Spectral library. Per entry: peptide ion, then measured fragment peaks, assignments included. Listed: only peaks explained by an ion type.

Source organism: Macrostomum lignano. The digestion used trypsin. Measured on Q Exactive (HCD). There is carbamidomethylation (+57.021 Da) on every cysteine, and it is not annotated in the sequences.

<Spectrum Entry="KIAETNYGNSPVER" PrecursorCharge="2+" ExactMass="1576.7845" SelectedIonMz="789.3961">
<mz>101.1078 136.0758 175.1192 214.1916 224.1761 225.1600 242.1860 295.2133 313.2221 500.2824 758.3807 780.3852 921.4410 1035.4845 1136.5289 1336.6069</mz>
<intensity>21 9 100 15 15 16 15 9 15 28 46 15 25 23 25 37</intensity>
<assignment>"a1" "immonium Y" "y1" "a2" "b2-H2O" "b2-NH3" "b2" "b3-H2O" "b3" "y4" "y7" "precursor-H2O(2+)" "y8" "y9" "y10" "y12"</assignment>
</Spectrum>
Confidence: confident, 99%